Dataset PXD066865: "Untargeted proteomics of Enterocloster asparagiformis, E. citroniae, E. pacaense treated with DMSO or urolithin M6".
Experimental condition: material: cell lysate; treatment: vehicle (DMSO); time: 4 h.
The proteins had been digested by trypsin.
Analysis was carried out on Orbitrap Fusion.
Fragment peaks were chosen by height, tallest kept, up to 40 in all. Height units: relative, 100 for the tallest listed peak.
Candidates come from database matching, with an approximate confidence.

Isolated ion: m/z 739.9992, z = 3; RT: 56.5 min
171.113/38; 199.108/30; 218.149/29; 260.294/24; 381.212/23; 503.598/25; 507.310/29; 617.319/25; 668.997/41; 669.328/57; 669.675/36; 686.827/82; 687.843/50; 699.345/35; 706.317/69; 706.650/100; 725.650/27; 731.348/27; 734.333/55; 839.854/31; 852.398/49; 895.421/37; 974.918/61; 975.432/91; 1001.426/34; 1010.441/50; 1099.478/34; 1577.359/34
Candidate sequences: {"TPAGNVYHSGDSHYSTYYAK": "90%"}
Elemental formula: C99H136N26O33 | Calculated mass: 2216.9763 Da | Precursor error: -0.2 ppm | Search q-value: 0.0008 | From protein: Metallo-beta-lactamase domain-containing protein (CLOSTASPAR_00306, C0CTK8) | Residues: 214-233 | Order not shown by the fragments: G4-V6, Y7-D11, S12-H13, Y14-Y17, A19-K20
Assignments:
a2: 171.113
b2: 199.108
y2: 218.149
y3: 381.212
y19 3+: 706.317
y19 3+ isotope: 706.650
parent-NH3 3+: 734.333
y14 2+: 839.854
y7: 895.421
y17 2+: 974.918
y18-H2O 2+: 1001.426
y18 2+: 1010.441
b11: 1099.478